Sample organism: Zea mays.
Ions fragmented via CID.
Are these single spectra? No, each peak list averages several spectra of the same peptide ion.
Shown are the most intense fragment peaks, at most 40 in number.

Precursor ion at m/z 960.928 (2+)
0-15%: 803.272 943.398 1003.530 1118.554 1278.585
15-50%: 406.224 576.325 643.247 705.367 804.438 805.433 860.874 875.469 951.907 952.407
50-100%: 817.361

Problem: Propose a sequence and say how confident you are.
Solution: EASPEEC[Carbamidomethyl]DQAVEGLSTAK
Probability: 99%
Alternatives: n/a

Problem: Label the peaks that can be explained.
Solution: 406.224: y4, 576.325: y6 +GL, 705.367: y7 +E, 804.438: y8 +V, 875.469: y9 +A, 1003.530: y10 +Q, 1118.554: y11 +D, 1278.585: y12 +C[Carbamidomethyl], 817.361: y15++ +PEE, 860.874: y16++ +S, 643.247: b6, 803.272: b7 +C[Carbamidomethyl], 951.907: precursor-H2O++, 952.407: precursor-NH3++

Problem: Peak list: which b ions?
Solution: b6 and b7.

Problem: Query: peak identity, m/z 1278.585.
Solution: The peak at m/z 1278.585 comes from y12, that is, the last 12 residues (CDQAVEGLSTAK), charge 1+.

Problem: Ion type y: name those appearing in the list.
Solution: y4, y6, y7, y8, y9, y10, y11, y12, y15 and y16.